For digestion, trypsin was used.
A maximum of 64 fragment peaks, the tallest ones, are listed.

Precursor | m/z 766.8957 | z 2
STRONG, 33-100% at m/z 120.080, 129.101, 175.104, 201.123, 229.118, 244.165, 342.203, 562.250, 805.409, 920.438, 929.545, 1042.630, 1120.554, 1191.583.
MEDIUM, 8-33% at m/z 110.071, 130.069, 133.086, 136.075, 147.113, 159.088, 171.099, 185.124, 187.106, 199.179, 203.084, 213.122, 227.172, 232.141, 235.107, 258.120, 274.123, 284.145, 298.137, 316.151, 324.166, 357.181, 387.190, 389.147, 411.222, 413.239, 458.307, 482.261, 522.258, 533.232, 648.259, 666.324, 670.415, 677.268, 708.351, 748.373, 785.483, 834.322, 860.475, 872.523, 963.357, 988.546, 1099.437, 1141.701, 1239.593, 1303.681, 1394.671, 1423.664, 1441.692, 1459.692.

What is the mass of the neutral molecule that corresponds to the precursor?
Taking the proton mass 1.00728 off the m/z and then multiplying by 2 gives 1531.777 Da.

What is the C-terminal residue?
K, lysine.

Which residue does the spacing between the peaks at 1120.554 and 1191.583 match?
The spacing of 71.029 matches alanine (A), whose residue mass is 71.037.

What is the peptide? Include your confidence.
DLLASLDPSVYDPK
Confidence in the match: almost certain, 99%

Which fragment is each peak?
129.10,y1-H2O
136.08,Imm-Y
147.11,y1
201.12,a2
229.12,b2
244.17,y2
298.14,int SLD-H2O
316.15,int SLD
342.20,b3
387.19,int ASLD
413.24,b4
482.26,b5-H2O
522.26,y4
562.25,int PSVYD
708.35,y6
805.41,y7
920.44,y8
1120.55,y10
1191.58,y11
Another precursor seems to contribute: MAADVLGSDLVLVAR, 2+, precursor 765.42. Ions: b2 203.08, b3 274.12, b4 389.15, y4 458.31, y7 785.48, y8 872.52, y9 929.55, y10 1042.63, y11 1141.70